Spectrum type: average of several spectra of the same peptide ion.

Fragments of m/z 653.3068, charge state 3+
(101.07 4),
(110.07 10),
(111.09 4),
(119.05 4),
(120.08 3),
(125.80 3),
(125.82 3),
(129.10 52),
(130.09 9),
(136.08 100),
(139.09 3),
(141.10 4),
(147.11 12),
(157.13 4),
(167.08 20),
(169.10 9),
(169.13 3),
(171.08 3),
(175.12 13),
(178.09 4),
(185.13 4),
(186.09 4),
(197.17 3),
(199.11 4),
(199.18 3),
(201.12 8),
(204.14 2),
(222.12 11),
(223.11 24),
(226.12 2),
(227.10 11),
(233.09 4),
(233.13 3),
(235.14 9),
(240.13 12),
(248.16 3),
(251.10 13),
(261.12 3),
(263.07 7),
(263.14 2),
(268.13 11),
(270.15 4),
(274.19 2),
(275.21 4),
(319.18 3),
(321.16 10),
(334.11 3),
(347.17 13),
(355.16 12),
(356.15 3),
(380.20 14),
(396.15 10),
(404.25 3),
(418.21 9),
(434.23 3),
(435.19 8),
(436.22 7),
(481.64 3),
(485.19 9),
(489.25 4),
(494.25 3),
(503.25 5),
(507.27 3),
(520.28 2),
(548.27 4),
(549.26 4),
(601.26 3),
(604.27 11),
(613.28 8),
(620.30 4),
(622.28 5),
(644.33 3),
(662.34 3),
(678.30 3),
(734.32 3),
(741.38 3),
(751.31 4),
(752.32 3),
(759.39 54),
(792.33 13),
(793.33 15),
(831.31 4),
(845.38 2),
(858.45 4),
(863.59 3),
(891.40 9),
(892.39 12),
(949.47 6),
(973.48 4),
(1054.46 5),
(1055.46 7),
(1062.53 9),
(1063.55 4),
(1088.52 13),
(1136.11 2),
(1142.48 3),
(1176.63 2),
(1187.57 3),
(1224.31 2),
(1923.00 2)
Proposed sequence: (me)-PGTPAADM(ox)VDDVPEEEKK
Probability correct: 75%
Next best: (me)-PGTP(ox)AADMVDDVPEEEKK [20%]
Positional isomers that this scan does not fully resolve.
Protein's organism: Escherichia coli
Identified fragments (top candidate):
ion	m/z
y1-H2O	129.10
y1-NH3	130.09
a2	141.10
y1	147.11
b2	169.10
b3	270.15
y2	275.21
y6++	380.20
y3	404.25
y5-H2O	644.33
y5	662.34
y6-H2O	741.38
y13-NH3++	752.32
y6	759.39
y7	858.45
y8	973.48
y9	1088.52
y10	1187.57

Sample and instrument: The specimen is from Escherichia coli. Precursor fragmentation: HCD.